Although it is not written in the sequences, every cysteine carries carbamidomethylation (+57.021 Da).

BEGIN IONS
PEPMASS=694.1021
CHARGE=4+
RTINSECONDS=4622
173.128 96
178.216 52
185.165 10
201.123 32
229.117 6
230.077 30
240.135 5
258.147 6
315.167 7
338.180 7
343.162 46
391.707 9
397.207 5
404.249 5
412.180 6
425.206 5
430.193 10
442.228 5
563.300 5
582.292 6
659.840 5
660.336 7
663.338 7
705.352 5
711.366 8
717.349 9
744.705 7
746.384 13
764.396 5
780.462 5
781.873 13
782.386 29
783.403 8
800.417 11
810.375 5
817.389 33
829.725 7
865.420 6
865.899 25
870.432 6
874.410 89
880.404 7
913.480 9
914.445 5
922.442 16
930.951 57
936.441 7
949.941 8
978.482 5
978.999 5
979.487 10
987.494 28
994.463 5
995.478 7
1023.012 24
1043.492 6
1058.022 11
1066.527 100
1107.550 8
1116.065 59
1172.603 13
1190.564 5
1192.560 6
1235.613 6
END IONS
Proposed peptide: TVNDIVSALLNAEDEK[+114.0429]REEEKEK (leaning, 75%) / TVNDIVSALLNAEDEKREEEK[+114.0429]EK (doubtful, 20%)
Too few site-determining ions to place the modification firmly.
From protein: Baculoviral IAP repeat-containing protein 2 (BIRC2, Q13490); Location: 426-448; Observed mass: 2772.379 Da
Assigned peaks (top candidate): 173.128: a2, 201.123: b2, 229.117: int. DI, 230.077: int. ND, 258.147: y2-H2O, 315.167: b3, 343.162: int. NDI, 397.207: y8+++, 404.249: y3, 412.180: b4-H2O, 430.193: b4, 442.228: int. VNDI, 659.840: y9++, 660.336: y9++ M+1, 717.349: y10++, 781.873: y11++, 800.417: b8, 817.389: y12++, 865.899: y13-NH3++, 874.410: y13++, 922.442: y14-NH3++, 930.951: y14++, 978.482: y15-H2O++, 987.494: y15++, 1023.012: y16++, 1058.022: y17-NH3++, 1066.527: y17++, 1107.550: y18-NH3++, 1116.065: y18++, 1172.603: y19++

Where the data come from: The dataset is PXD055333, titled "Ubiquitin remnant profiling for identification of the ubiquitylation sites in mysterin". Taxon: Homo sapiens. The digest was prepared with trypsin. Spectra were recorded on Orbitrap Fusion Lumos using HCD fragmentation.